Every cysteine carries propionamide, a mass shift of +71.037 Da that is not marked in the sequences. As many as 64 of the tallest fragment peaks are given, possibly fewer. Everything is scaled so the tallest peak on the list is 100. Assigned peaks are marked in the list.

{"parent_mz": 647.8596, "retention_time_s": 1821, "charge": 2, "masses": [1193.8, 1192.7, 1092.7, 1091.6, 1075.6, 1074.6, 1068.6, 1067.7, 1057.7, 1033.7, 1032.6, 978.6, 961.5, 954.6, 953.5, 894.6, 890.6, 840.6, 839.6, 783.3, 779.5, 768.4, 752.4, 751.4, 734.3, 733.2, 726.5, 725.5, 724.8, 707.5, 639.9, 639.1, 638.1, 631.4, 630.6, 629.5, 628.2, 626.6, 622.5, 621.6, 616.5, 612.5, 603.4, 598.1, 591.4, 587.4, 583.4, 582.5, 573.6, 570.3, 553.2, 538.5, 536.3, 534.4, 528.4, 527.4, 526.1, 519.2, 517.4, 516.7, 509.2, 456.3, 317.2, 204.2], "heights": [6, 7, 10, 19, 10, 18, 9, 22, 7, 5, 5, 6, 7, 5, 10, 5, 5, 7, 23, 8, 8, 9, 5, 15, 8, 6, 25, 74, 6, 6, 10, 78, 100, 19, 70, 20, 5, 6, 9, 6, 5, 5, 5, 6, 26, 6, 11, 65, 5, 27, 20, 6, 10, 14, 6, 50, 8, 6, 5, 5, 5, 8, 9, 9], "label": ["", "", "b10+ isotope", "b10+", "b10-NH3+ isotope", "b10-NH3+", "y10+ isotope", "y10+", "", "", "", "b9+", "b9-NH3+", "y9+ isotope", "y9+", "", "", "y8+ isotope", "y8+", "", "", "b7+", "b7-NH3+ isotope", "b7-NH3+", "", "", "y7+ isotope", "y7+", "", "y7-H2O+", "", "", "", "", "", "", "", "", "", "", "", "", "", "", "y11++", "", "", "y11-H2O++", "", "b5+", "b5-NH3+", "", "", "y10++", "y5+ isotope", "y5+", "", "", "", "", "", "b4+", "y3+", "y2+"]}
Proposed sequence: INNNNPTPLLGK
Confidence in the match: 99%
Modifications: none
Intensity explained: 51%
Backbone bonds with an ion: 8 of 11
Measured neutral mass: 1293.705 Da
Order not shown by the fragments: P6-T7, P8-L9, G11-K12

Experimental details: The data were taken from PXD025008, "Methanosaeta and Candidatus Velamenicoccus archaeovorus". Conditions of this sample: run type: fraction series; organism: Methanosaeta and Candidatus Velamenicoccus archaeovorus (enrichment culture); material: cells; medium: methanogenic medium with limonene as carbon source; extract: 10 000 S pellet (10kS cells); fraction: gel slice 04. enzyme=trypsin. Measured on LTQ Orbitrap Velos (CID). Fragments were measured at unit resolution, so match them within 0.5 m/z.